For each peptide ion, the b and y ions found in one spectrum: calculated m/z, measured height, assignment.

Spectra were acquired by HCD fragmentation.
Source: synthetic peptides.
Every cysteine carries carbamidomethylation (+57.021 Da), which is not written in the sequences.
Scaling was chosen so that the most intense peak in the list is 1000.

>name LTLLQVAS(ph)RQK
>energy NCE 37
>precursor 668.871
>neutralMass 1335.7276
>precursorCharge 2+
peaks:
{215.139, 1000} = b2,
{147.113, 560} = y1,
{328.223, 350} = b3,
{431.272, 110} = y3

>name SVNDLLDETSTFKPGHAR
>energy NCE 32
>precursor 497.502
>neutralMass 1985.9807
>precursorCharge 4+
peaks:
{537.289, 1000} = y5,
{673.328, 670} = y12^2,
{729.870, 420} = y13^2,
{500.770, 360} = y9^2,
{551.294, 360} = y10^2,
{187.108, 220} = b2,
{615.815, 210} = y11^2,
{416.178, 190} = b4,
{457.254, 170} = y8^2,
{665.384, 140} = y6,
{786.412, 140} = y14^2,
{529.262, 110} = b5,
{812.453, 110} = y7,
{175.119, 80} = y1,
{333.196, 70} = y6^2,
{269.148, 60} = y5^2,
{406.730, 60} = y7^2,
{440.236, 60} = y4,
{913.500, 60} = y8,
{1000.532, 60} = y9,
{843.926, 40} = y15^2,
{246.156, 30} = y2,
{301.151, 30} = b3,
{334.182, 30} = y9^3,
{757.373, 30} = b7,
{1101.580, 30} = y10,
{367.865, 20} = y10^3,
{383.215, 20} = y3,
{642.346, 20} = b6,
{305.172, 10} = y8^3,
{486.916, 10} = y13^3,
{886.415, 10} = b8

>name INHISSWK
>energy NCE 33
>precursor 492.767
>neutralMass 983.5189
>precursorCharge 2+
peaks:
{147.113, 1000} = y1,
{379.203, 830} = y6^2,
{507.256, 680} = y4,
{620.340, 610} = y5,
{365.193, 560} = b3,
{436.225, 540} = y7^2,
{478.277, 520} = b4,
{757.399, 440} = y6,
{871.442, 250} = y7,
{333.192, 230} = y2,
{420.224, 160} = y3,
{228.134, 130} = b2,
{565.309, 80} = b5,
{652.341, 50} = b6

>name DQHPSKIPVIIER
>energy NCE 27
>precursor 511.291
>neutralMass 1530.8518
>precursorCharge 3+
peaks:
{363.729, 1000} = y6^2,
{726.451, 780} = y6,
{530.330, 500} = y4,
{576.361, 340} = y10^2,
{381.152, 260} = b3,
{693.331, 250} = b6,
{806.416, 190} = b7,
{629.398, 180} = y5,
{403.711, 170} = b7^2,
{417.246, 160} = y3,
{501.772, 120} = b9^2,
{644.890, 90} = y11^2,
{244.093, 60} = b2,
{347.169, 60} = b6^2,
{452.238, 60} = b8^2,
{175.119, 50} = y1,
{420.271, 50} = y7^2,
{558.314, 40} = b10^2,
{304.162, 30} = y2,
{565.237, 30} = b5,
{839.535, 30} = y7,
{679.377, 10} = b12^2

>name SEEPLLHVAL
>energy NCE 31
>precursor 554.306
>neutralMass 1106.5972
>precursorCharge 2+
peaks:
{217.082, 1000} = b2,
{762.487, 550} = y7,
{439.266, 230} = y4,
{381.747, 160} = y7^2,
{346.124, 150} = b3,
{552.350, 110} = y5,
{132.102, 100} = y1,
{891.530, 100} = y8,
{203.139, 70} = y2,
{665.434, 50} = y6,
{806.404, 40} = b7,
{905.473, 30} = b8,
{976.510, 30} = b9,
{302.207, 20} = y3,
{403.706, 20} = b7^2,
{556.261, 20} = b5,
{669.345, 20} = b6,
{443.177, 10} = b4

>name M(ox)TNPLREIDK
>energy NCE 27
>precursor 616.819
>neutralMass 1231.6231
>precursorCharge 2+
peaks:
{870.504, 1000} = y7,
{262.140, 857} = y2,
{1086.525, 857} = b9,
{249.090, 714} = b2,
{147.113, 571} = y1,
{971.498, 571} = b8,
{984.547, 428} = y8,
{363.133, 286} = b3,
{858.414, 286} = b7,
{375.224, 143} = y3,
{429.711, 143} = b7^2,
{492.777, 143} = y8^2,
{543.766, 143} = b9^2

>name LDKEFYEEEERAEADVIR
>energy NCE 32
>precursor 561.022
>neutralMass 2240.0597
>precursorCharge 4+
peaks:
{658.826, 1000} = y11^2,
{723.347, 760} = y12^2,
{594.304, 570} = y10^2,
{529.783, 300} = y9^2,
{878.413, 270} = y14^2,
{942.934, 270} = y15^2,
{175.119, 250} = y1,
{387.271, 240} = y3,
{804.879, 220} = y13^2,
{633.324, 170} = b5,
{709.999, 170} = y17^3,
{465.262, 140} = y8^2,
{288.203, 130} = y2,
{502.298, 130} = y4,
{229.118, 120} = b2,
{573.336, 120} = y5,
{671.657, 110} = y16^3,
{796.388, 110} = b6,
{486.256, 80} = b4,
{773.415, 50} = y7,
{702.378, 40} = y6,
{925.430, 40} = b7,
{357.213, 30} = b3,
{870.392, 30} = b14^2,
{834.873, 20} = b13^2,
{927.905, 20} = b15^2

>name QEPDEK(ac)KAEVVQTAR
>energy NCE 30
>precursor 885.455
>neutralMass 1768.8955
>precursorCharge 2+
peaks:
{756.904, 1000} = y13^2,
{873.479, 250} = y8,
{1001.574, 210} = y9,
{802.442, 90} = y7,
{1171.679, 90} = y10,
{1512.802, 90} = y13,
{673.399, 80} = y6,
{574.331, 70} = y5,
{650.865, 70} = y11^2,
{258.108, 60} = b2,
{475.262, 60} = y4,
{586.343, 60} = y10^2,
{175.119, 20} = y1,
{246.156, 20} = y2,
{347.204, 20} = y3,
{1300.722, 20} = y11

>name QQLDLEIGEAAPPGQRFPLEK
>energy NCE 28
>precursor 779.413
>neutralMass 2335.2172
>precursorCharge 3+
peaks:
{584.827, 1000} = y10^2,
{1168.647, 560} = y10,
{748.896, 510} = y14^2,
{805.438, 340} = y15^2,
{869.960, 280} = y16^2,
{1040.557, 210} = y19^2,
{984.015, 190} = y18^2,
{1071.595, 160} = y9,
{926.502, 150} = y17^2,
{257.124, 140} = b2,
{655.864, 120} = y12^2,
{620.346, 110} = y11^2,
{536.301, 70} = y9^2,
{147.113, 60} = y1,
{486.292, 60} = y4,
{720.386, 60} = y13^2,
{1239.684, 60} = y11,
{370.208, 50} = b3,
{727.362, 50} = b6,
{276.155, 40} = y2,
{840.446, 40} = b7,
{1310.722, 30} = y12,
{1496.786, 30} = y14,
{485.235, 20} = b4,
{974.542, 20} = y8,
{598.320, 10} = b5,
{633.361, 10} = y5,
{789.462, 10} = y6

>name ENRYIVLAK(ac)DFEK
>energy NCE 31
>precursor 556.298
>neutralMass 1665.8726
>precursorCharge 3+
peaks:
{779.393, 1000} = y6,
{892.477, 770} = y7,
{775.410, 760} = b6,
{676.341, 750} = b5,
{708.356, 500} = y5,
{538.251, 270} = y4,
{563.257, 270} = b4,
{991.546, 190} = y8,
{423.224, 170} = y3,
{446.742, 110} = y7^2,
{888.494, 110} = b7,
{400.194, 90} = b3,
{147.113, 80} = y1,
{390.200, 70} = y6^2,
{338.674, 60} = b5^2,
{276.155, 50} = y2,
{959.531, 50} = b8,
{354.682, 40} = y5^2,
{282.132, 30} = b4^2,
{388.208, 30} = b6^2,
{712.401, 20} = y11^2,
{769.422, 20} = y12^2

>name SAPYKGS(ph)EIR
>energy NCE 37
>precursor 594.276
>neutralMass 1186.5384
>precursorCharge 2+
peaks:
{288.203, 1000} = y2,
{175.119, 730} = y1,
{515.242, 640} = y8^2,
{159.076, 310} = b2,
{769.360, 300} = y6,
{256.129, 190} = b3,
{385.184, 150} = y6^2,
{417.246, 130} = y3,
{641.265, 100} = y5,
{1029.476, 70} = y8

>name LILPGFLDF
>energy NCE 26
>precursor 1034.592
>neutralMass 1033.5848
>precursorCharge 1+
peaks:
{695.340, 1000} = y6,
{808.424, 270} = y7,
{641.402, 120} = b6,
{754.486, 80} = b7,
{227.175, 40} = b2,
{869.513, 30} = b8,
{281.113, 10} = y2,
{340.259, 10} = b3,
{494.334, 10} = b5

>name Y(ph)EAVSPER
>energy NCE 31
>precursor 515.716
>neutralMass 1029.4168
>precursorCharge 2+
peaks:
{488.246, 1000} = y4,
{658.352, 790} = y6,
{373.080, 650} = b2,
{587.315, 400} = y5,
{444.117, 310} = b3,
{401.214, 280} = y3,
{175.119, 90} = y1,
{787.394, 50} = y7,
{543.185, 10} = b4